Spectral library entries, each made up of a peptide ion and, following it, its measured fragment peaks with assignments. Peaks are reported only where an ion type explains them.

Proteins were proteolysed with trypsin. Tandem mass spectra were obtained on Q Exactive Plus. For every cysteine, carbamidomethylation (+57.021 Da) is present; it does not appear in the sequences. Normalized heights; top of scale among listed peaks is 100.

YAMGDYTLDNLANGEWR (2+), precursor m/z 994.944
175.119[13] [y1],
207.113[26] [a2],
235.107[29] [b2],
304.097[17] [int(MGD)],
661.308[23] [y5],
732.339[30] [y6],
959.464[40] [y8],
1074.489[50] [y9],
1187.579[42] [y10],
1288.610[100] [y11],
1451.714[30] [y12]
Estimated probability: 0.99

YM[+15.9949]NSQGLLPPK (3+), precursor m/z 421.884
101.071[7] [imm. Q],
129.102[24] [y1-H2O],
136.076[100] [imm. Y],
147.113[13] [y1],
171.113[41] [y3++],
226.155[6] [y2-H2O],
244.165[29] [y2],
311.106[12] [b2],
341.219[86] [y3],
454.303[16] [y4],
624.405[7] [y6],
697.260[6] [b6]
Estimated probability: 0.99

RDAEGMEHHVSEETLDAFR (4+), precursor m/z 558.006
175.119[20] [y1],
322.188[9] [y2],
393.225[32] [y3],
491.220[9] [y4-NH3],
503.212[14] [b13+++],
508.252[100] [y4],
621.332[32] [y5],
689.799[15] [b12++],
722.385[10] [y6],
926.379[20] [b8],
1063.436[34] [b9],
1162.506[49] [b10],
1507.618[53] [b13],
1590.648[52] [b14-H2O],
1608.665[26] [b14]
Estimated probability: 0.99

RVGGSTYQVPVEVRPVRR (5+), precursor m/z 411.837
157.097[9] [int(VG)],
169.133[4] [int(VP-CO)],
175.119[9] [y1],
197.128[3] [int(VP)],
200.139[6] [int(QV-CO)],
201.123[8] [int(VE-CO)],
228.135[2] [int(QV)],
229.118[4] [int(VE)],
292.129[4] [int(YQ)],
402.919[2] [y10+++],
429.258[2] [a5],
439.242[5] [b5-H2O],
457.248[4] [b5],
530.304[5] [a6],
540.289[9] [b6-H2O],
545.339[4] [y9-H2O++],
558.299[18] [b6],
637.330[2] [b12++],
721.366[5] [b7],
782.511[5] [y6],
911.551[11] [y7],
1010.623[13] [y8],
1089.662[5] [y9-H2O],
1090.654[8] [y9-NH3],
1107.673[100] [y9],
1206.740[6] [y10],
1317.774[11] [y11-NH3]
Estimated probability: 0.99

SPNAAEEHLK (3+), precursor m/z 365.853
84.081[17] [imm. K-NH3],
86.097[65] [imm. L/I],
87.056[12] [imm. N],
102.055[14] [imm. E],
110.071[15] [imm. H],
115.087[17] [int(AA-CO)],
129.102[11] [y1-H2O],
130.086[8] [y1-NH3],
143.082[9] [int(AA)],
147.113[20] [y1],
157.097[34] [a2],
158.092[19] [int(NA-CO)],
185.092[14] [b2],
186.086[11] [int(NA)],
212.103[14] [int(PN)],
254.647[5] [y4-H2O++],
260.197[9] [y2],
283.140[8] [int(PNA)],
363.694[10] [y6++],
370.171[7] [b4],
397.256[6] [y3],
447.721[5] [y8-NH3++],
456.233[5] [y8++],
526.297[9] [y4],
637.330[17] [y5-H2O],
655.341[24] [y5],
726.375[30] [y6],
797.416[25] [y7],
911.456[8] [y8],
991.488[23] [y9-NH3],
1008.510[100] [y9]
Estimated probability: 0.99